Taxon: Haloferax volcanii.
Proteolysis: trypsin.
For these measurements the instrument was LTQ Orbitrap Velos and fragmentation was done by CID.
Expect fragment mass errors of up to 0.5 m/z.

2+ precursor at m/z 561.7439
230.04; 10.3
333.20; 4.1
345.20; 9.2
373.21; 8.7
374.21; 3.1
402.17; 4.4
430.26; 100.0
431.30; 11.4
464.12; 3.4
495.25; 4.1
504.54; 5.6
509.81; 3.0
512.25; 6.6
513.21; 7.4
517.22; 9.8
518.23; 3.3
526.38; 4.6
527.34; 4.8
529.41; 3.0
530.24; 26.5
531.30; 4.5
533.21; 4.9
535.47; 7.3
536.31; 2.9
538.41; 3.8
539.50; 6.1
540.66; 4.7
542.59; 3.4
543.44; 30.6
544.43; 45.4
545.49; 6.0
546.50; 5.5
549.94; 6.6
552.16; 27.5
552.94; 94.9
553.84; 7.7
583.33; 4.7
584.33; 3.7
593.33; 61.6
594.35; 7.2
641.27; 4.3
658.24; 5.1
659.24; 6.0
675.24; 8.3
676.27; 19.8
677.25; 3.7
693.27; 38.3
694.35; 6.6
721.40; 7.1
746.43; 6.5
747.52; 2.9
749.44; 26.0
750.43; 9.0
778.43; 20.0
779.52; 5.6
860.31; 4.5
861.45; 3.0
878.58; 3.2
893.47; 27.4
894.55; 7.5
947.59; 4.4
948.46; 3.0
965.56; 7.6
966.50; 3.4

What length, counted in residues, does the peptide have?
10 amino acid residues.

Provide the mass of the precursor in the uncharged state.
With 1.00728 as the proton mass, (m/z − 1.00728) × 2 = 1121.473 Da.

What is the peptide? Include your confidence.
NDDGQYPGTR
Probability: 99%
Not ruled out: n/a

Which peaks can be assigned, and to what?
y3 333.20 | y4 430.26 | y5 593.33 | y6 721.40 | y7 778.43 | y8 893.47 | b2 230.04 | b3 345.20 | b4 402.17 | b5 530.24 | b6 693.27 | b5-H2O 512.25 | b5-NH3 513.21 | b6-H2O 675.24 | b6-NH3 676.27 | parent-H2O^2 552.94 | y4 M+1 431.30 | b5 M+1 531.30 | y5 M+1 594.35 | b6-NH3 M+1 677.25 | b6 M+1 694.35 | y7 M+1 779.52 | y8 M+1 894.55

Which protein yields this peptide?
Probable cyclic pyranopterin monophosphate synthase (moaC, A0A384KP44), residues 151 to 160.